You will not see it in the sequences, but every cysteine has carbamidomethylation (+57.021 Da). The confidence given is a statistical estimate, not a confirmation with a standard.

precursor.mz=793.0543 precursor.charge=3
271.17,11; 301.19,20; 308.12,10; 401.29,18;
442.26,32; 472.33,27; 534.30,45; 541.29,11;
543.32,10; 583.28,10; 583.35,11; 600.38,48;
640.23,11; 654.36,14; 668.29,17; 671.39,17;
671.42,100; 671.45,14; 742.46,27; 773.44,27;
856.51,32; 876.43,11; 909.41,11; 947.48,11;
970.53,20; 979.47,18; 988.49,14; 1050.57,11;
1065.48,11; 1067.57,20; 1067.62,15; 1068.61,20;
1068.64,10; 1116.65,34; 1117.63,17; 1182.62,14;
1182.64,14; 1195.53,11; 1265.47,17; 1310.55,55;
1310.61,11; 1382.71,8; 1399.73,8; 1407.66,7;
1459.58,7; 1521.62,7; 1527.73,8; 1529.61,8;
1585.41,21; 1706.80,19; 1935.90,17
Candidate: ASGLLTECFSEDPNNAAQALIR
Certainty: confident, 99%
Next best: n/a
Elemental formula: C100H161N29O36S
Theoretical neutral mass: 2376.1380 Da
Mass error: +1.3 ppm
Explained intensity: 55%
Cleavages seen: 12 of 21
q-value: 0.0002
Protein: Transient receptor potential cation channel subfamily M member 2 (D915_001139, A0A4E0RJQ9)
Taxon: Fasciola hepatica
Neutral mass: 2376.141 Da
Order not shown by the fragments: A1-L5, E7-F9, S10-E11, L20-R22
Explained peaks:
401.29 y3
472.33 y4
600.38 y5
671.42 y6
742.46 y7
856.51 y8
970.53 y9
534.30 y10 2+
1182.62 y11
1935.90 y17
442.26 b5
543.32 b6
979.47 b9
1195.53 b11
1310.55 b12
1521.62 b14
271.17 y2-NH3
583.35 y5-NH3
1050.57 y10-NH3
1527.73 y14-H2O
909.41 y16-NH3 2+

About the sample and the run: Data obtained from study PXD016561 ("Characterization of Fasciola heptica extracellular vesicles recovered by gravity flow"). The sample comes from Fasciola hepatica. The sample: material: extracellular vesicles from excretory-secretory products; time: adult stage, 5 h culture; extract: gravity flow dialysis isolation. Proteolysis was carried out with trypsin.